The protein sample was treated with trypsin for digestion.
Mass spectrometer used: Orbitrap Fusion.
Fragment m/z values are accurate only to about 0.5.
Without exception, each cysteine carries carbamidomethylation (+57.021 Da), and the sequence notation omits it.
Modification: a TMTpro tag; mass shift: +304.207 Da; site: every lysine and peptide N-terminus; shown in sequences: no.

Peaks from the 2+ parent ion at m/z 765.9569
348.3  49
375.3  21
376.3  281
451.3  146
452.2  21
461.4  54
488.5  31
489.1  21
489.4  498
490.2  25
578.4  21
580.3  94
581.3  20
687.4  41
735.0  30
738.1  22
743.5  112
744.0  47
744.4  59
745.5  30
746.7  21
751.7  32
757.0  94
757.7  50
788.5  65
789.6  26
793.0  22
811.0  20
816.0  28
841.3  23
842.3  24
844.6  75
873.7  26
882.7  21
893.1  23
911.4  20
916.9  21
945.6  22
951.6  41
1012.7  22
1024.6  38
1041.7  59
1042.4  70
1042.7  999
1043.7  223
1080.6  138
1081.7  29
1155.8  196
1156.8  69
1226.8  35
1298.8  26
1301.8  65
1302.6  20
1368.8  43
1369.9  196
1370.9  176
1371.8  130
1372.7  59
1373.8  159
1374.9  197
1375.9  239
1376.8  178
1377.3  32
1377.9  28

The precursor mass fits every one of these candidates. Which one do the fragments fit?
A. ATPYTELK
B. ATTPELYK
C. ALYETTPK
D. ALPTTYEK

D

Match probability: 0.99
What each peak is: 348.3 = a(1), 376.3 = b(1), 451.3 = y(1), 452.2 = y(1) iso1, 461.4 = a(2), 489.4 = b(2), 578.4 = y(7) 2+, 580.3 = y(2), 581.3 = y(2) iso1, 687.4 = b(4), 743.5 = y(3), 757.0 = precursor-H2O 2+, 788.5 = b(5), 789.6 = b(5) iso1, 844.6 = y(4), 945.6 = y(5), 951.6 = b(6), 1024.6 = y(6)-H2O, 1042.7 = y(6), 1043.7 = y(6) iso1, 1080.6 = b(7), 1081.7 = b(7) iso1, 1155.8 = y(7), 1156.8 = y(7) iso1